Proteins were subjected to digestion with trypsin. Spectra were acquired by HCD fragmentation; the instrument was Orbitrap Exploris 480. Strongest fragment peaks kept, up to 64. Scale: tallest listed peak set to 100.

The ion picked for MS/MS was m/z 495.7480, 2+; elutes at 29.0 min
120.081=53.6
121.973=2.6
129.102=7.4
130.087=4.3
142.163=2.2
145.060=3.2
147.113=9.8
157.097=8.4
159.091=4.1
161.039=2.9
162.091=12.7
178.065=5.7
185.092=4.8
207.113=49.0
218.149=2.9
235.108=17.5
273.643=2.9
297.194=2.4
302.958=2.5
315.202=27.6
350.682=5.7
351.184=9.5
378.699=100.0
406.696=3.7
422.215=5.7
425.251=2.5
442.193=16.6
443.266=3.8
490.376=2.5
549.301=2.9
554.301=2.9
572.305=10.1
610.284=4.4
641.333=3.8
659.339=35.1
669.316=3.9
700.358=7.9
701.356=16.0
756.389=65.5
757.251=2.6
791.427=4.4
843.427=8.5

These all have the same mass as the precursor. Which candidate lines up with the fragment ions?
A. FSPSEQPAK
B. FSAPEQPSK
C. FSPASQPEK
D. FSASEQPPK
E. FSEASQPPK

A = FSPSEQPAK.

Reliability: confident, 99%
Annotated peaks: [(147.11, "y1"), (218.15, "y2"), (315.20, "y3"), (443.27, "y4"), (572.31, "y5"), (659.34, "y6"), (756.39, "y7"), (378.70, "y7 2+"), (843.43, "y8"), (422.22, "y8 2+"), (235.11, "b2"), (129.10, "y1-H2O"), (130.09, "y1-NH3"), (297.19, "y3-H2O"), (425.25, "y4-H2O"), (641.33, "y6-H2O"), (207.11, "a2"), (157.10, "SP-CO internal"), (185.09, "SP internal"), (442.19, "PSEQ internal"), (610.28, "PSEQPA internal"), (120.08, "immonium F")]